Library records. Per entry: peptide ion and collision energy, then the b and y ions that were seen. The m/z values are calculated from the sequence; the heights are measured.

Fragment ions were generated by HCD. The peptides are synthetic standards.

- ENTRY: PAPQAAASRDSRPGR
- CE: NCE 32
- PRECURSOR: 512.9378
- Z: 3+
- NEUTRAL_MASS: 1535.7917
Ion m/z|Abundance|annotation
169.0972|255|b2
175.1190|34|y1
286.6668|870|y5^2
329.1932|51|y3
344.1803|10|y6^2
394.2085|7|b4
422.2308|10|y7^2
465.2456|10|b5
501.2654|25|y9^2
536.7839|50|y10^2
572.3025|163|y11^2
604.8102|8|b12^2
607.3198|116|b7
636.3318|112|y12^2
684.8582|999|y13^2
687.3533|13|y6
720.3767|192|y14^2
965.4799|98|b10

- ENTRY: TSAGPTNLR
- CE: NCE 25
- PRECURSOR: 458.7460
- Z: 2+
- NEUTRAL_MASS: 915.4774
Ion m/z|Abundance|annotation
175.1190|36|y1
189.0870|498|b2
260.1241|62|b3
288.2030|30|y2
300.6768|356|y5^2
317.1456|133|b4
329.1876|178|y6^2
364.7061|341|y7^2
402.2459|39|y3
408.2221|143|y8^2
414.1983|2|b5
503.2936|41|y4
600.3464|545|y5
629.2889|3|b7
657.3679|924|y6
728.4050|999|y7
742.3730|6|b8
815.4370|90|y8

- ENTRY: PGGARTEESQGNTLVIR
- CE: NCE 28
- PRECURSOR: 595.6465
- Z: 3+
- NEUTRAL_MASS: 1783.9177
Ion m/z|Abundance|annotation
155.0815|79|b2
175.1190|99|y1
212.1030|9|b3
288.2030|110|y2
301.2052|5|y5^2
335.1694|66|b7^2
387.2714|253|y3
399.6907|191|b8^2
439.2412|12|b5
443.2067|189|b9^2
450.7667|32|y8^2
494.2827|6|y9^2
500.3555|269|y4
507.2360|288|b10^2
535.7467|129|b11^2
592.7682|192|b12^2
601.4032|307|y5
643.2920|144|b13^2
669.3315|67|b7
699.8340|37|b14^2
715.4461|221|y6
749.3682|24|b15^2
751.8997|11|y13^2
772.4676|756|y7
787.4183|8|y14^2
798.3741|188|b8
805.9103|7|b16^2
815.9290|263|y15^2
844.4398|999|y16^2
885.4061|174|b9
900.5261|78|y8
987.5582|57|y9
1013.4647|74|b10
1070.4861|63|b11
1184.5291|28|b12

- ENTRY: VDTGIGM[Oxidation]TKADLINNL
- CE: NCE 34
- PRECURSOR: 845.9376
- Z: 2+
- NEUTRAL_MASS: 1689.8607
Ion m/z|Abundance|annotation
132.1019|148|y1
215.1026|999|b2
246.1448|714|y2
316.1503|229|b3
360.1878|431|y3
373.1718|758|b4
473.2718|60|y4
486.2558|343|b5
543.2773|141|b6
553.2634|205|b11^2
609.8054|72|b12^2
690.3127|130|b7
791.3604|90|b8
919.4553|71|b9
990.4924|140|b10
1105.5194|593|b11
1205.6195|220|y11
1218.6035|498|b12
1445.7305|65|b14

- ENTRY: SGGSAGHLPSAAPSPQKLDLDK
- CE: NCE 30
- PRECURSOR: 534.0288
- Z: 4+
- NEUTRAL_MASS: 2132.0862
Ion m/z|Abundance|annotation
145.0608|762|b2
147.1128|355|y1
202.0822|216|b3
262.1397|103|y2
277.6195|167|b7^2
289.1143|59|b4
334.1616|80|b8^2
375.2238|174|y3
380.8802|105|y10^3
426.2039|38|b10^2
478.7742|642|y8^2
489.5998|512|y14^3
522.2902|98|y9^2
554.2318|284|b7
570.8166|805|y10^2
572.9808|56|y16^3
591.9880|107|y17^3
603.3348|156|y5
606.3351|203|y11^2
615.6670|224|y18^3
641.8537|175|y12^2
644.6777|264|y19^3
663.6848|656|y20^3
667.3158|169|b8
682.6920|530|y21^3
685.3698|301|y13^2
731.4298|107|y6
733.8961|999|y14^2
790.4381|192|y15^2
922.4377|92|b11
956.5411|338|y8
993.4749|48|b12
1043.5731|99|y9
1140.6259|362|y10

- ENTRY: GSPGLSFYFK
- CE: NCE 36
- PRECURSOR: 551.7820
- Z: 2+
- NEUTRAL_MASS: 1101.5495
Ion m/z|Abundance|annotation
145.0608|154|b2
147.1128|370|y1
242.1135|29|b3
294.1812|581|y2
299.1350|35|b4
412.2191|13|b5
431.2289|12|y7^2
457.2445|353|y3
479.7553|615|y8^2
499.2511|5|b6
604.3130|177|y4
691.3450|462|y5
804.4291|261|y6
861.4505|999|y7
958.5033|144|y8

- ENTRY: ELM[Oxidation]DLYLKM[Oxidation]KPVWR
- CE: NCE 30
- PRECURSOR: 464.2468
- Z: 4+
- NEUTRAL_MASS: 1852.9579
Ion m/z|Abundance|annotation
175.1190|200|y1
243.1339|54|b2
279.1634|415|y4^2
320.8531|25|y7^3
343.2108|27|y5^2
358.5478|29|y8^3
361.1983|319|y2
412.9023|402|y9^3
416.7285|212|y6^2
450.5969|248|y10^3
460.2667|206|y3
480.7760|343|y7^2
488.9392|499|y11^3
505.1963|28|b4
537.3181|339|y8^2
537.9510|502|y12^3
557.3195|999|y4
575.6458|39|y13^3
618.8497|573|y9^2
675.3917|155|y10^2
685.4144|160|y5
732.9052|171|y11^2
806.4229|40|y12^2
832.4498|129|y6
960.5447|29|y7

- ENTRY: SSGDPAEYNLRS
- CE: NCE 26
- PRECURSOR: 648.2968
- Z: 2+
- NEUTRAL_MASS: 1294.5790
Ion m/z|Abundance|annotation
175.0713|210|b2
232.0928|53|b3
262.1510|72|y2
347.1198|370|b4
375.2350|42|y3
444.1725|14|b5
475.2405|730|y8^2
489.2780|89|y4
515.2096|50|b6
532.7540|34|y9^2
561.2647|38|y10^2
595.7755|35|b11^2
644.2522|88|b7
652.3413|235|y5
781.3839|175|y6
807.3156|26|b8
852.4210|131|y7
921.3585|21|b9
949.4738|999|y8
1034.4425|25|b10
1064.5007|57|y9
1121.5222|157|y10